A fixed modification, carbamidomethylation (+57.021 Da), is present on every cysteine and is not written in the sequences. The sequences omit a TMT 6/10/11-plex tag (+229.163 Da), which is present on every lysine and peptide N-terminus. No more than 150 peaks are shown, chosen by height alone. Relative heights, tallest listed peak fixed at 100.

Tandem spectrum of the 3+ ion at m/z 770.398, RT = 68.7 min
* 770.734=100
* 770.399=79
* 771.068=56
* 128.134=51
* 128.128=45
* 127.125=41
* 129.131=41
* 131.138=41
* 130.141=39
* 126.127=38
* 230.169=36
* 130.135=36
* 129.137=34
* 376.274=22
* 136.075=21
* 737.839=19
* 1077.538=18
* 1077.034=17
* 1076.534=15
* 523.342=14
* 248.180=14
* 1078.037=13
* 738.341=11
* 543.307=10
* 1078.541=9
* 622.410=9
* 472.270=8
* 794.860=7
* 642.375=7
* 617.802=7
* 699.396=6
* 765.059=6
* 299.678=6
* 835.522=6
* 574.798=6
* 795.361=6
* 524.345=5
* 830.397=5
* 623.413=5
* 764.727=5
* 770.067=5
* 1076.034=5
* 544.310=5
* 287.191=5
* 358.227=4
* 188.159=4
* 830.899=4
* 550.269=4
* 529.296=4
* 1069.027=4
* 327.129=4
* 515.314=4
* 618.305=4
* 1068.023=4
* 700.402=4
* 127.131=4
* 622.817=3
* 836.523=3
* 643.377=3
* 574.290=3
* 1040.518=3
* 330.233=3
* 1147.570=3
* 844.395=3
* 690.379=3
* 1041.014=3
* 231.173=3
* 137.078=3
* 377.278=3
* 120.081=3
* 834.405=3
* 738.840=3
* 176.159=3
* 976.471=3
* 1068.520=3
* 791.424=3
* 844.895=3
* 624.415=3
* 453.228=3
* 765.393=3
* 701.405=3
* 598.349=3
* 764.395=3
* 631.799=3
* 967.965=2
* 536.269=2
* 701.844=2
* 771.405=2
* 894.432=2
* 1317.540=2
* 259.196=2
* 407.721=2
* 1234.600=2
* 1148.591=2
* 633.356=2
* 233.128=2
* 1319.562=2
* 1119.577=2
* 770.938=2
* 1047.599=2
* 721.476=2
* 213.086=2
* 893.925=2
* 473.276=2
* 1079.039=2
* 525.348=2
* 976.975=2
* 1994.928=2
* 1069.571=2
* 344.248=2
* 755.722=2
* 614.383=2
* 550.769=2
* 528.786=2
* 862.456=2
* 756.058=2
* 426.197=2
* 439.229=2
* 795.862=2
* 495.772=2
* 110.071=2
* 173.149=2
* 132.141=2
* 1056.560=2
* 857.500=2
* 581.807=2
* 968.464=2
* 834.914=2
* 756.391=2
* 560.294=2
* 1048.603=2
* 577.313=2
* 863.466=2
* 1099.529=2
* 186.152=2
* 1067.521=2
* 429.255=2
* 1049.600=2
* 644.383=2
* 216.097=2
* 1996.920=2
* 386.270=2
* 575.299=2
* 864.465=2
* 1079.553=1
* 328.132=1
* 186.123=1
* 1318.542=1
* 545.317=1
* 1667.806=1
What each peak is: 376.274 y1; 523.342 y2; 622.410 y3; 721.476 y4; 835.522 y5; 1069.571 y7; 1667.806 y12; 834.405 y12++; 287.191 b1; 358.227 b2; 472.270 b3; 543.307 b4; 642.375 b5; 699.396 b6; 862.456 b7; 967.965 y15-NH3++; 259.196 a1; 330.233 a2; 515.314 a4; 614.383 a5; 764.395 prec-H2O+++; 764.727 prec-NH3+++; 770.399 prec+++; 120.081 imm F; 136.075 imm Y; 230.169 cleaved tag; 126.127 reporter ion; 127.125 reporter ion; 127.131 reporter ion; 128.128 reporter ion; 128.134 reporter ion; 129.131 reporter ion; 129.137 reporter ion; 130.135 reporter ion; 130.141 reporter ion; 131.138 reporter ion; 132.141 reporter ion iso1; 137.078 imm Y iso1; 231.173 cleaved tag iso1; 377.278 y1 iso1; 473.276 b3 iso1; 524.345 y2 iso1; 525.348 y2 iso2; 544.310 b4 iso1; 545.317 b4 iso2; 623.413 y3 iso1; 624.415 y3 iso2; 643.377 b5 iso1; 644.383 b5 iso2; 700.402 b6 iso1; 701.405 b6 iso2; 765.059 prec-NH3+++ iso1; 765.393 prec-NH3+++ iso2; 770.734 prec+++ iso1; 771.068 prec+++ iso2; 771.405 prec+++ iso3; 836.523 y5 iso1; 863.466 b7 iso1; 864.465 b7 iso2; 968.464 y15-NH3++ iso1
Matches:
1. GANAVGYTNYPDNVVFK + a sodium ion in place of a proton (+21.982 Da) (site open)	90%

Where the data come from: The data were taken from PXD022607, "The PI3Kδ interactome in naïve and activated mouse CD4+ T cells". The sample under study is from Mus musculus. Sample details: material: CD4+ T cell blasts; extract: streptavidin affinity purification; mixed: p110δ-AviTag vs control pull-down, unstimulated vs TCR-stimulated. Proteins were digested with trypsin. Mass spectrometer: Q Exactive Plus. Fragmentation method: HCD.